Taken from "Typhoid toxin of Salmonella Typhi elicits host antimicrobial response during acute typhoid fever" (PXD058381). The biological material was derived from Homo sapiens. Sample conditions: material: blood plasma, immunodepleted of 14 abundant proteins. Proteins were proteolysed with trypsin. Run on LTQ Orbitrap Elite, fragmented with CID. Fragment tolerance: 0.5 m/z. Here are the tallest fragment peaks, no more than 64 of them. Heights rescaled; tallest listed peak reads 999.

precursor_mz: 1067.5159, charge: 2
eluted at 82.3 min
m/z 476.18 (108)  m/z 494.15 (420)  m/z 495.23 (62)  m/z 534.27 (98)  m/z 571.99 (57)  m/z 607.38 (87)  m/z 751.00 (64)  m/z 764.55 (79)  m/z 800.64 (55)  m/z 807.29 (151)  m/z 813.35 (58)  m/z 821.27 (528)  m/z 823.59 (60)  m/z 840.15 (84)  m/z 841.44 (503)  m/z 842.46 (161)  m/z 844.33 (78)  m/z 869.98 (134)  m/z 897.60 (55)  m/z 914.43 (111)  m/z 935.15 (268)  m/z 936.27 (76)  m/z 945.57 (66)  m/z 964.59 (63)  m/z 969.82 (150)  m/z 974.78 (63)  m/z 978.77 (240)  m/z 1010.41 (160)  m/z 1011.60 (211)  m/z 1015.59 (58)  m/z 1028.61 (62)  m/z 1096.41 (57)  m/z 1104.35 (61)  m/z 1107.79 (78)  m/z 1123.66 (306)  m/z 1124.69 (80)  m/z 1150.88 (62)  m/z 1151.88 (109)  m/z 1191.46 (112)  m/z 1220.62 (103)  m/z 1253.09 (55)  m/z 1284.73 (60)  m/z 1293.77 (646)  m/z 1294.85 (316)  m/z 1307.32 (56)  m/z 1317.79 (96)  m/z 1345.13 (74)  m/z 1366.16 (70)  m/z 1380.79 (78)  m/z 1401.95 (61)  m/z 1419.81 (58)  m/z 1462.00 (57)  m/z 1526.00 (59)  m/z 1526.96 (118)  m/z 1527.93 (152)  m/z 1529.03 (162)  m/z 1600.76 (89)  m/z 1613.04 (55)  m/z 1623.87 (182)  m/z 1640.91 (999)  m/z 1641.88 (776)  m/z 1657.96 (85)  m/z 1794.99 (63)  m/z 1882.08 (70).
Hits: {"DHSHGPPLPQGPPPLLPMSC[+57.0215]": "99%"}
Molecular formula: C94H144N26O27S2; Monoisotopic mass: 2133.0136 Da; Error: +1.7 ppm; Intensity explained: 75%; Protein: Histidine-rich glycoprotein (HRG, P04196); Residues: 305-324; Protein's organism: Homo sapiens; Observed mass: 2133.017 Da; Cleavage: one end was not made by the enzyme; Order not shown by the fragments: P6-L8, P9-G11, P14-L15, P17-M18
Annotated peaks: 476.18 (y4-H2O) | 494.15 (y4) | 495.23 (y4 isotope) | 534.27 (b5) | 607.38 (y5) | 764.55 (b15 2+) | 813.35 (a8) | 821.27 (b16 2+) | 823.59 (b8-H2O) | 841.44 (b8) | 842.46 (b8 isotope) | 914.43 (y8) | 935.15 (b18 2+) | 978.77 (b19 2+) | 1010.41 (y19 2+) | 1011.60 (y9) | 1123.66 (b11) | 1124.69 (b11 isotope) | 1220.62 (b12) | 1293.77 (y12) | 1294.85 (y12 isotope) | 1317.79 (b13) | 1527.93 (b15) | 1529.03 (b15 isotope) | 1600.76 (y15) | 1613.04 (a16) | 1623.87 (b16-NH3) | 1640.91 (b16) | 1641.88 (b16 isotope) | 1657.96 (y16) | 1794.99 (y17) | 1882.08 (y18)